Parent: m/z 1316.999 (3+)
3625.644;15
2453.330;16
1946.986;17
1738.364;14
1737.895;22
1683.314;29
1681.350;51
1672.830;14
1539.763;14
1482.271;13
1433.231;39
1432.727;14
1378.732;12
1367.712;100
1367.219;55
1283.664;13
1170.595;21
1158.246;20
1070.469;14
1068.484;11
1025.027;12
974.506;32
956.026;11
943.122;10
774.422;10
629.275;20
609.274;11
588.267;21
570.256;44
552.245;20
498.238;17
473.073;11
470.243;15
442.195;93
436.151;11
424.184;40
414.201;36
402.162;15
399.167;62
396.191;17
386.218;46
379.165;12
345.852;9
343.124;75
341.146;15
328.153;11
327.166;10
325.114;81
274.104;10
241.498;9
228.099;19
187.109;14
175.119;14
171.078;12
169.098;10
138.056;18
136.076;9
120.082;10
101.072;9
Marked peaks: y1 +R 175.12, y3 +PN 386.22, y6 +FLQ 774.42, y11 1378.73, y17 1946.99, y24²⁺ 1367.22, y25²⁺ +M 1432.73, y26²⁺ +V 1482.27, y27²⁺ +D 1539.76, y29²⁺ +PW 1681.35, b3 +DGT 274.10, b6 +SVQ 588.27, y29-NH3²⁺ 1672.83, b4-H2O 343.12, b5-H2O 442.20, b6-H2O 570.26, b10-NH3 1068.48, internal QTP 327.17, internal PAGD 341.15, internal PWD 399.17, internal PWDV 498.24, internal PWDVM 629.28, imm Q 101.07, imm F 120.08, imm Y 136.08, y24²⁺ M+1 1367.71, y25²⁺ M+1 1433.23
Candidate: DGTSVQPWDVMPALLYQTPAGDLDKFISEFLQPNR, probable, 90%
Matched intensity: 57% | Protein: 2'-5'-oligoadenylate synthase 3 (OAS3, Q9Y6K5) | Residues: 733-767 | Protein's organism: Homo sapiens | Order taken from the database: D1-T3, S4-Q6, P7-W8, P12-T18, P19-D24, K25-E29, F30-Q32, P33-N34

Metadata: Sample species: Homo sapiens. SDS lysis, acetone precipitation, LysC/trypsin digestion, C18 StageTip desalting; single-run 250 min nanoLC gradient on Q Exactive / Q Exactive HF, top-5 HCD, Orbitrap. Recorded for this sample: material: cell line; strain: OVCA433. The digest was prepared with trypsin. Peptide fragmentation: HCD.